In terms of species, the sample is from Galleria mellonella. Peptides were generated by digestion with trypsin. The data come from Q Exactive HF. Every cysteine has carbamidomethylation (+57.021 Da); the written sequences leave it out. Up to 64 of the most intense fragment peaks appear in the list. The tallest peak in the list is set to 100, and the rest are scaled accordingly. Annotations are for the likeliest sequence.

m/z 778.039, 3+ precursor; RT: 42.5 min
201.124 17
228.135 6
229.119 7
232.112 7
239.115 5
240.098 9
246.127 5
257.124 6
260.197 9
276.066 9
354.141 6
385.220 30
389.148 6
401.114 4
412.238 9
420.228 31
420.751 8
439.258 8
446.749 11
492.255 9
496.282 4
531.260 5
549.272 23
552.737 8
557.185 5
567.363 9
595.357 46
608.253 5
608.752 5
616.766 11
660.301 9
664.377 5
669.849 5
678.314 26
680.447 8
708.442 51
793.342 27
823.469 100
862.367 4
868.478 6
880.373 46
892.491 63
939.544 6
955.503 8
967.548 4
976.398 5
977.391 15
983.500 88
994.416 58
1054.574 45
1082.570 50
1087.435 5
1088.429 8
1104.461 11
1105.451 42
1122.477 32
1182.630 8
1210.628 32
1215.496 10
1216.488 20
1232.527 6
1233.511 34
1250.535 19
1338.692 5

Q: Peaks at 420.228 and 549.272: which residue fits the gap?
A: The spacing comes out at 129.044. That corresponds to glutamate (E), residue mass 129.043.

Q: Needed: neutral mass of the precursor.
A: Take the m/z, subtract 1.00728, multiply what remains by 3, and you get 2331.095 Da.

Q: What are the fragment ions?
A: y2 (260.197); y3 (420.228); y4 (549.272); y5 (678.314); y6 (793.342); y7 (880.373); y8 (994.416); y9 (1122.477); y10 (1250.535); b2 (229.119); b3 (385.220); b5 (595.357); b6 (708.442); b7 (823.469); b7++ (412.238); b8 (983.500); b8++ (492.255); b9 (1082.570); b10 (1210.628); b11 (1338.692); b11++ (669.849); y4-H2O (531.260); y5-H2O (660.301); y7-H2O (862.367); y8-H2O (976.398); y8-NH3 (977.391); y9-H2O (1104.461); y9-NH3 (1105.451); y9-H2O++ (552.737); y10-H2O (1232.527); y10-NH3 (1233.511); y10-H2O++ (616.766); a2 (201.124); a5 (567.363); a6 (680.447); a8 (955.503); a9 (1054.574); a10 (1182.630); internal-VQ (228.135); internal-QQ (257.124); internal-DC (276.066); internal-LDC (389.148); internal-PILD (439.258)

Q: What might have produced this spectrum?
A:
* DIRPILDCVQQNSDEECLK, 99%

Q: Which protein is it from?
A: Transferrin (LOC113509694, Q6UQ29), residues 394 to 412 (shared; other genes: 1).